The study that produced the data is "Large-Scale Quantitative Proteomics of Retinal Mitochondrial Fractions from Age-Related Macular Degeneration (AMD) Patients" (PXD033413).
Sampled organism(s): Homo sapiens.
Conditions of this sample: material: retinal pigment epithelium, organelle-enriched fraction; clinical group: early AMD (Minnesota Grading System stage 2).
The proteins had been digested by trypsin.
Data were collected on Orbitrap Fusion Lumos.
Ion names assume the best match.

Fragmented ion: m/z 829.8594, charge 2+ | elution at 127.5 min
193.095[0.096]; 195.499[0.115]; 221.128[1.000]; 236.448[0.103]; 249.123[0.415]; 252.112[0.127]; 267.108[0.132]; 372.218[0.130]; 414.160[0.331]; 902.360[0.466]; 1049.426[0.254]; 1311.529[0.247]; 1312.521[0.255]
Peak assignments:
ion	m/z
y3 +HEE	414.160
y7	902.360
y8 +F	1049.426
y10 +DF	1311.529
b2 +TF	249.123
a2	221.128
HE internal	267.108
Interpretation: TFVDFFSQC(cam)LHEE
Certainty: 0.90
Formula: C75H103N17O24S | Precursor mass error: -2.4 ppm | Cleavages seen: 5 of 12 | Organism: Homo sapiens | Neutral mass: 1657.704 Da | Cleavage: one end was not made by the enzyme